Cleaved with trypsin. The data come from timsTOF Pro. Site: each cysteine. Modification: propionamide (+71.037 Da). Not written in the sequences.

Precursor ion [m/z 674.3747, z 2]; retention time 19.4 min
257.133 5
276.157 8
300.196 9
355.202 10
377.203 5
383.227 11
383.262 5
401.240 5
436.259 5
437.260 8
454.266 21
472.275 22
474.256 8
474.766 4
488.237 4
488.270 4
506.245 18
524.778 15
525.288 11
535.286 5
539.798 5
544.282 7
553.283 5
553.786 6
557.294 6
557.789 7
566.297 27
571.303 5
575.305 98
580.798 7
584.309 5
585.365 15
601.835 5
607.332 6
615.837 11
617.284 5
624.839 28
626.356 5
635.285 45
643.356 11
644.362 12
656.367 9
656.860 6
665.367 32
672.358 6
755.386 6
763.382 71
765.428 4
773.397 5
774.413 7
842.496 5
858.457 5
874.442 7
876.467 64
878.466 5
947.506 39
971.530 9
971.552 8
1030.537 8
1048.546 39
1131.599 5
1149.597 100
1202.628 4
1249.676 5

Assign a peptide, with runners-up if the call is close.
VVTTAIKEETEK
Match confidence: confident, 99%

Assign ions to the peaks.
y10: 1149.597
y10++: 575.305
y6: 763.382
y7: 876.467
y5: 635.285
y9: 1048.546
y8: 947.506
parent-H2O++: 665.367
y11++: 624.839
y10-H2O++: 566.297
b5: 472.275
b5-H2O: 454.266
y4: 506.245
y9++: 524.778
b6: 585.365
y11-H2O++: 615.837
b4-H2O: 383.227
b3: 300.196
b9: 971.530
y2: 276.157
y8++: 474.256
y9-H2O: 1030.537
y10-H2O: 1131.599
y3: 377.203
y5-H2O: 617.284
b4: 401.240
b8: 842.496
y7-H2O: 858.457
y4-H2O: 488.237